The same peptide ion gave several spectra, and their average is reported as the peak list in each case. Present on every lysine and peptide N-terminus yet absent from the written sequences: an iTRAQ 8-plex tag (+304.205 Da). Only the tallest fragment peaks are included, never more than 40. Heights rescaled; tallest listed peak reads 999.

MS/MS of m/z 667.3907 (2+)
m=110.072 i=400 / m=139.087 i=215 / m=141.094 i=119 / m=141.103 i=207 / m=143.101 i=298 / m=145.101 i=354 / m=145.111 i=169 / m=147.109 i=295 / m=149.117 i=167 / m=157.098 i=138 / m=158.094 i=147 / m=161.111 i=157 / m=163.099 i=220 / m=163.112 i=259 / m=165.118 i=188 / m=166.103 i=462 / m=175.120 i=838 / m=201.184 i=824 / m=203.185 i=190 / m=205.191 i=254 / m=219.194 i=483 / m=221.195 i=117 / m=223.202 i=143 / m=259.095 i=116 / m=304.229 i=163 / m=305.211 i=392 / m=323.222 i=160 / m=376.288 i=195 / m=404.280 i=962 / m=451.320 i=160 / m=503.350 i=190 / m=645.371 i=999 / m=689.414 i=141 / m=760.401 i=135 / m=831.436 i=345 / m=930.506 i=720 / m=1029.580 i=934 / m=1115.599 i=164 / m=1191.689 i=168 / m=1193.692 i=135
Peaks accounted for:
mz,ion
157.098,GV internal
158.094,y(1)-NH3
175.120,y(1)
305.211,cleaved tag
376.288,a(1)
404.280,b(1)
503.350,b(2)
645.371,y(6)
689.414,b(4)
760.401,y(7)
831.436,y(8)
930.506,y(9)
Peptide call: VVADGVNSLR - firm
Modifications: only the fixed ones
Backbone bonds with an ion: 5 of 9
Source protein: Probable ATP-dependent transporter SufC (sufC, P77499)
Location: 183-192
Taxon: Escherichia coli
Stretches of unproven order: G5-L9

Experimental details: Sample organism: Escherichia coli. Ion dissociation was performed by HCD.